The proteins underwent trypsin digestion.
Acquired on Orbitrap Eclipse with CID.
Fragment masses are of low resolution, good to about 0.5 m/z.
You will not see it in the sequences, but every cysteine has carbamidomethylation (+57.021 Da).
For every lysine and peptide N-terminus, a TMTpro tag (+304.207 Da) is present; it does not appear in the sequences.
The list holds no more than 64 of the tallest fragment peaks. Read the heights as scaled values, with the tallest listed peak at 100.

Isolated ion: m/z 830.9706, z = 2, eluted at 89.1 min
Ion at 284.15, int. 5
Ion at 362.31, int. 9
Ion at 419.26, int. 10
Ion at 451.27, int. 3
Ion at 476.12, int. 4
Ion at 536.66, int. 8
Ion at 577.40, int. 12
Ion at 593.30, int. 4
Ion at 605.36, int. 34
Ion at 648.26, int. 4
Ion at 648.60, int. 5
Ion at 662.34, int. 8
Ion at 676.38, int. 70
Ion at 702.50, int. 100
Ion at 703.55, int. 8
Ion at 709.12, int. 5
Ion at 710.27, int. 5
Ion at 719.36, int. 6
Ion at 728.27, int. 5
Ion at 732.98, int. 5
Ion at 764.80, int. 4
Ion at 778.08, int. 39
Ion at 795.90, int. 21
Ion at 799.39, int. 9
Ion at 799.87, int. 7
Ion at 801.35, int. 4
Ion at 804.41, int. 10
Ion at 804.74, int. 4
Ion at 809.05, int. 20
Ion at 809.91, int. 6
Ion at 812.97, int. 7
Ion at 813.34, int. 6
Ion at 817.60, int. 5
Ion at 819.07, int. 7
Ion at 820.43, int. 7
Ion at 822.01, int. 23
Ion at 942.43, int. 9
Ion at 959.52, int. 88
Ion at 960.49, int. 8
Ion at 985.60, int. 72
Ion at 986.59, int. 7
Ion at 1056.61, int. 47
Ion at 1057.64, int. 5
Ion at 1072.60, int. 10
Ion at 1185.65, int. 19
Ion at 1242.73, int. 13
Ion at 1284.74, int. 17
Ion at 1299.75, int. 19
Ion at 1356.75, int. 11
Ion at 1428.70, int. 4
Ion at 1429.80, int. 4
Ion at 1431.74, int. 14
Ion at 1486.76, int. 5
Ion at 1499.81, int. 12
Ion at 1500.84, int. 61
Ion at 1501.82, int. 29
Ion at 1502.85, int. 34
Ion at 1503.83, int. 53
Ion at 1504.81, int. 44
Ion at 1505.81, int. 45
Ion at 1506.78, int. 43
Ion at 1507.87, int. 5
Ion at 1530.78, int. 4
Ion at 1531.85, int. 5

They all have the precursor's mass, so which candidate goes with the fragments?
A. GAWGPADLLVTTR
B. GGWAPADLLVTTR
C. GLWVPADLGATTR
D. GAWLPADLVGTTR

Candidate B, GGWAPADLLVTTR.

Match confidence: confident
Explained peaks: 362.31 (b1), 419.26 (b2), 577.40 (a3), 605.36 (b3), 648.26 (a4), 676.38 (b4), 702.50 (y6), 703.55 (y6 13C), 817.60 (y7), 822.01 (precursor-H2O²⁺), 959.52 (b7), 960.49 (b7 13C), 985.60 (y9), 986.59 (y9 13C), 1056.61 (y10), 1057.64 (y10 13C), 1072.60 (b8), 1185.65 (b9), 1242.73 (y11), 1284.74 (b10), 1299.75 (y12), 1486.76 (b12)